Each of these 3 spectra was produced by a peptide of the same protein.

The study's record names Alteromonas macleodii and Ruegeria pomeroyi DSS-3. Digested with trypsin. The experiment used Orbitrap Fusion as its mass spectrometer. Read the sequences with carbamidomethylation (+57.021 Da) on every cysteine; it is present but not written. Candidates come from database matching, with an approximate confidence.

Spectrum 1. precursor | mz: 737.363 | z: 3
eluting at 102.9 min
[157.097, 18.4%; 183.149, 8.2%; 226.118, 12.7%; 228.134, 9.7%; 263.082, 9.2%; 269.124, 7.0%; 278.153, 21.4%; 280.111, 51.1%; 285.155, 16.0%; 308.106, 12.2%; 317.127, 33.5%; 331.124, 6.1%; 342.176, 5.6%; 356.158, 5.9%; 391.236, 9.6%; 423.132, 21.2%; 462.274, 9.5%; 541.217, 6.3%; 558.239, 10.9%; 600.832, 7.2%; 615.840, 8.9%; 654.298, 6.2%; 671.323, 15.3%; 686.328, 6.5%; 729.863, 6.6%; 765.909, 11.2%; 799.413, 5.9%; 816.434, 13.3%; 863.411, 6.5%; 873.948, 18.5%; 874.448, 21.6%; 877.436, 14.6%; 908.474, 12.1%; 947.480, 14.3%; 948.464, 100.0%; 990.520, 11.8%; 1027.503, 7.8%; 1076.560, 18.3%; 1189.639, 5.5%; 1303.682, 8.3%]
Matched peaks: 948.464: y9+, 280.111: CF-CO internal, 317.127: b3+, 874.448: y17++ 13C, 278.153: y2+, 423.132: CFD internal, 873.948: y17++, 157.097: b2+, 1076.560: y10+, 285.155: GLN internal, 947.480: y18++, 816.434: y16++, 308.106: CF internal, 765.909: y15++, 228.134: LN internal, 391.236: y3+, 462.274: y4+, 1303.682: y12+, 1027.503: y19++, 269.124: PGN internal, 331.124: DTGG internal, 356.158: PGNS internal, 342.176: GGLN internal, 1189.639: y11+
Best match: GVCFDTGGLNLKPGNSMALMK (confidence 0.99)

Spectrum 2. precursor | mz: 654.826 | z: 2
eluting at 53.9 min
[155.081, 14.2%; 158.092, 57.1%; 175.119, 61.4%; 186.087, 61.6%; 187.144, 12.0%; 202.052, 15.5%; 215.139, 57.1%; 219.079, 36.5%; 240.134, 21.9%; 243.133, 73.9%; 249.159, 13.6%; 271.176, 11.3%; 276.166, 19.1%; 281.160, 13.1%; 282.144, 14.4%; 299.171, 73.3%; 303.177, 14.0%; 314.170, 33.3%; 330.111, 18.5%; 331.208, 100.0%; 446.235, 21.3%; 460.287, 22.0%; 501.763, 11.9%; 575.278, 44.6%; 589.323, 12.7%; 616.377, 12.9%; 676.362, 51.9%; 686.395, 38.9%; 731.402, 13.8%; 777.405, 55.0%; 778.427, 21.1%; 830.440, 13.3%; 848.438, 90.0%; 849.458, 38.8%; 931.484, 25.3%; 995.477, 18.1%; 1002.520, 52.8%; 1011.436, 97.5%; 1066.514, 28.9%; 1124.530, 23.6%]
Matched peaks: 848.438: y8+, 243.133: b2+, 175.119: y1+, 158.092: y1-NH3+, 215.139: a2+, 777.405: y7+, 1002.520: y10-CH4SO+, 676.362: y6+, 219.079: AM(ox) internal, 314.170: b3+, 1066.514: y10+, 931.484: y9-CH4SO+, 460.287: y4+, 276.166: y2+, 995.477: y9+, 830.440: y8-H2O+, 589.323: y5+
Best match: IEAM(ox)ATSEALTR (confidence 0.99)

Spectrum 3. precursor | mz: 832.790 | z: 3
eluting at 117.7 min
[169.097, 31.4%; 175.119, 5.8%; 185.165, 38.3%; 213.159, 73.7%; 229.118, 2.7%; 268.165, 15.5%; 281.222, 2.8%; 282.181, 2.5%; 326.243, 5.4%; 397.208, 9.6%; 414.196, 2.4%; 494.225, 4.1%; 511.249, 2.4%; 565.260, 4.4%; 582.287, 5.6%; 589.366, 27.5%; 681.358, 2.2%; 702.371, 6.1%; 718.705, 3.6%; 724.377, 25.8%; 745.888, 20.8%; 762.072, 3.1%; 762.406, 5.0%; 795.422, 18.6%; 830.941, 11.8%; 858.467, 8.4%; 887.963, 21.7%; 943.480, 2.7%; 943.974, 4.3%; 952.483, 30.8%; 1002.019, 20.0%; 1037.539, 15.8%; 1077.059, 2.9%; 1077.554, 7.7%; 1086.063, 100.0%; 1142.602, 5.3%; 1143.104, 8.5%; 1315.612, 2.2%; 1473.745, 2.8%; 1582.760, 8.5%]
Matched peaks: 1086.063: y21++, 213.159: b2+, 185.165: a2+, 169.097: PA internal, 952.483: y18++, 589.366: y5+, 724.377: y21+++, 887.963: y17++, 745.888: y14++, 1002.019: y19++, 795.422: y15++, 1037.539: y20++, 268.165: PAV internal, 830.941: y16++, 397.208: PAVE internal, 1143.104: y22++ 13C, 858.467: y8+, 1077.554: y21-NH3++, 702.371: y13++, 175.119: y1+, 582.287: PAVENA internal, 326.243: b3+, 1142.602: y22++, 762.406: y22+++ 13C, 943.974: y18-NH3++, 762.072: y22+++, 1077.059: y21-H2O++, 1473.745: y14-NH3+, 943.480: y18-H2O++, 229.118: VE internal, 282.181: IPA internal, 414.196: AVEN internal, 511.249: PAVEN internal
Best match: VLIPAVENAVSGNAFRPGDILTSR (confidence 0.99)

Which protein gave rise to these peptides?
Cytosol aminopeptidase family protein (SPO3717, Q5LM47, Ruegeria pomeroyi).

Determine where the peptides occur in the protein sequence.
IEAMATSEALTR (141-152), GVCFDTGGLNLKPGNSMALMK (229-249), VLIPAVENAVSGNAFRPGDILTSR (276-299).

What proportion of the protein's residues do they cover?
57 out of 459 residues (12%).